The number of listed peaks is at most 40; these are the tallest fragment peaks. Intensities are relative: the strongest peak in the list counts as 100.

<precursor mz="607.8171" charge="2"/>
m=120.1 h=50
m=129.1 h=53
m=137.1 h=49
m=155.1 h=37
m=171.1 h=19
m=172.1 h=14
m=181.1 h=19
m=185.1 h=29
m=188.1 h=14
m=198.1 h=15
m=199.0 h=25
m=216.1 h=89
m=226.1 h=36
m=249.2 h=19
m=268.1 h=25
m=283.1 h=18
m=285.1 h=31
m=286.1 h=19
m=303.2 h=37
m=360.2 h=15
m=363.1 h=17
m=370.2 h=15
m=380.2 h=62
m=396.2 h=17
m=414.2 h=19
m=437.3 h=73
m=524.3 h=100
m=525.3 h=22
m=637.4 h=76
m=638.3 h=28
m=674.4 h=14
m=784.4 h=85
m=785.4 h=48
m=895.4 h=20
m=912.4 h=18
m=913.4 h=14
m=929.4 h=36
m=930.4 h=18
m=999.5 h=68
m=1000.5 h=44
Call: TNSQFLSGPQK(+8) (prob. 99%)
Molecular formula: C46[13C]6H83N13[15N]2O18 | Mass error: +1.1 ppm | Matched intensity: 76% | Bonds covered: 9 of 10 | Protein: U3 small nucleolar RNA-associated protein 25 homolog (UTP25, Q68CQ4) | Order not shown by the fragments: T1-N2
Fragment matches: 524.3 = y5, 216.1 = b2, 784.4 = y7, 637.4 = y6, 437.3 = y4, 999.5 = y9, 380.2 = y3, 120.1 = imm(F), 137.1 = y1-H2O, 785.4 = y7 13C, 1000.5 = y9 13C, 303.2 = b3, 155.1 = y1, 285.1 = b3-H2O, 638.3 = y6 13C, 199.0 = b2-NH3, 525.3 = y5 13C, 895.4 = y8-NH3, 414.2 = b4-NH3, 912.4 = y8, 283.1 = y2, 363.1 = y3-NH3, 198.1 = b2-H2O, 188.1 = a2, 674.4 = b6-NH3, 913.4 = y8 13C

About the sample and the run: Organism of origin: Homo sapiens. The instrument in this experiment was Orbitrap Fusion. Fragment masses are of low resolution, good to about 0.5 m/z.